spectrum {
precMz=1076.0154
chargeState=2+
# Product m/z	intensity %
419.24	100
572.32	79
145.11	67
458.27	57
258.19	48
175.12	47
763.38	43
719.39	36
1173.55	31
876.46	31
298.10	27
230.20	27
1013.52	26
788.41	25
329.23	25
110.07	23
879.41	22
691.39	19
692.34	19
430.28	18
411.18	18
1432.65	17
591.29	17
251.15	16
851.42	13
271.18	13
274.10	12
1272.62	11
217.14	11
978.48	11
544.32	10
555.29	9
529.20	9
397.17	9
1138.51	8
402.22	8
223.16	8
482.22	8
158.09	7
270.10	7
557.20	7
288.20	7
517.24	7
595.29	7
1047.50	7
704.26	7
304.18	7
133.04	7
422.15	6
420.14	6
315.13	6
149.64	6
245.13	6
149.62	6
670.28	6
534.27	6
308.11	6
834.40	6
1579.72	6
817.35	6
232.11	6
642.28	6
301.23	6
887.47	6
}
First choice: [iTRAQ4plex]-LAENFC[Carbamidomethyl]VC[Carbamidomethyl]HLATGDMLR (confidence 99%)
Chemical formula: C88[13C]3H147N26[15N]O27S3 | Calculated monoisotopic mass: 2150.0193 Da | Mass error: -1.4 ppm | Share of listed intensity explained: 90% | Backbone bonds with an ion: 16 of 16 | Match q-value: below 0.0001 | Organism: Mus musculus | Residues the ladder does not order: none
Peak assignments: 175.12 is y1; 288.20 is y2; 419.24 is y3; 534.27 is y4; 591.29 is y5; 692.34 is y6; 763.38 is y7; 876.46 is y8; 1013.52 is y9; 1173.55 is y10; 1272.62 is y11; 1432.65 is y12; 1579.72 is y13; 258.19 is b1; 329.23 is b2; 458.27 is b3; 572.32 is b4; 719.39 is b5; 879.41 is b6; 978.48 is b7; 1138.51 is b8; 158.09 is y1-NH3; 271.18 is y2-NH3; 402.22 is y3-NH3; 517.24 is y4-NH3; 555.29 is b4-NH3; 230.20 is a1; 301.23 is a2; 430.28 is a3; 544.32 is a4; 691.39 is a5; 851.42 is a6; 217.14 is internal ML-CO; 223.16 is internal HL-CO; 245.13 is internal ML; 251.15 is internal HL; 270.10 is internal C[Carbamidomethyl]H-CO; 274.10 is internal TGD; 298.10 is internal C[Carbamidomethyl]H; 308.11 is internal FC[Carbamidomethyl]; 315.13 is internal AEN; 397.17 is internal VC[Carbamidomethyl]H; 411.18 is internal C[Carbamidomethyl]HL; 420.14 is internal C[Carbamidomethyl]VC[Carbamidomethyl]; 422.15 is internal NFC[Carbamidomethyl]; 482.22 is internal C[Carbamidomethyl]HLA; 557.20 is internal C[Carbamidomethyl]VC[Carbamidomethyl]H; 110.07 is immonium H; 133.04 is immonium C(cam); 145.11 is whole tag

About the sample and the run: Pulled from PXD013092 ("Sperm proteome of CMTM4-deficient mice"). In terms of species, the sample is from Mus musculus. Experimental condition: material: sperm; itraq mix: Cmtm4 knockout and wild type. enzyme=trypsin. Instrument used: Q Exactive.